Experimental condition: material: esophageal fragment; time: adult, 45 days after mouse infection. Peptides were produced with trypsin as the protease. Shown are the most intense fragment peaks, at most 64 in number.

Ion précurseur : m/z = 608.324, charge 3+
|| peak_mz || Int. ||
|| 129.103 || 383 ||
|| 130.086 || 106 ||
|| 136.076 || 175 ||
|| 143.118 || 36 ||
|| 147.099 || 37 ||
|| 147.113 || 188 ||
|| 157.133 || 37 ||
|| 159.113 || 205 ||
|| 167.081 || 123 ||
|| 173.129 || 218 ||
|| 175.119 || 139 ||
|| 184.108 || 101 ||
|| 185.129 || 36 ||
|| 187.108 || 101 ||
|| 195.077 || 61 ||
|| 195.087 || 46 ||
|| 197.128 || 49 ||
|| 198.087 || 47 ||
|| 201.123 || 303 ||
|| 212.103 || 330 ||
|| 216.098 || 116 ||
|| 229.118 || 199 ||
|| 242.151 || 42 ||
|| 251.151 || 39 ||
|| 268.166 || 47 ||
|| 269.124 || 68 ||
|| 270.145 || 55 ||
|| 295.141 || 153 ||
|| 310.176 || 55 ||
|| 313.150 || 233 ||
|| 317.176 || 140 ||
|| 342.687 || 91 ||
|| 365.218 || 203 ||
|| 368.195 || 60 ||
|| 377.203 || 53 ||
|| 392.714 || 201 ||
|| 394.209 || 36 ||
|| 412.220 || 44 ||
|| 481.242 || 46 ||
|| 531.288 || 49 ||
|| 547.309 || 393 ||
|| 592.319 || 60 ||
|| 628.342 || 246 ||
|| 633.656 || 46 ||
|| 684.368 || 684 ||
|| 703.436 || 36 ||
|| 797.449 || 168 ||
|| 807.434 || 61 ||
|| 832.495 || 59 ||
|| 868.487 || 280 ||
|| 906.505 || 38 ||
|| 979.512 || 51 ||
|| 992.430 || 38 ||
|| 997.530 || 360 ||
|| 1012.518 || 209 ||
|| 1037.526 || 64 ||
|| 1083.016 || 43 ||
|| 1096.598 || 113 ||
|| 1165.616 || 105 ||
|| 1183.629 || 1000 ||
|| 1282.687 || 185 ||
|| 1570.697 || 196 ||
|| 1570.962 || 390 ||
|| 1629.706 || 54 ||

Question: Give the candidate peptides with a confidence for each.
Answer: IDPNTVSVEAIHGLTEK - 99%

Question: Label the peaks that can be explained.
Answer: y11 at 1183.63, y6 at 684.37, y5 at 547.31, y1-H2O at 129.10, y9 at 997.53, PN internal at 212.10, a2 at 201.12, y8 at 868.49, PNT internal at 313.15, VS-CO internal at 159.11, b2 at 229.12, y1 at 147.11, y12 at 1282.69, y7 at 797.45, PNT-H2O internal at 295.14, NT internal at 216.10, y10 at 1096.60, y1-NH3 at 130.09, y11-H2O at 1165.62, PN-CO internal at 184.11, VS internal at 187.11, y6++ at 342.69, y11++ at 592.32, y3 at 377.20, y9-H2O at 979.51, NT-H2O internal at 198.09, HG internal at 195.09, PNTV internal at 412.22, IH internal at 251.15, AI-CO internal at 157.13, AI internal at 185.13

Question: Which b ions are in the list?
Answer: b2.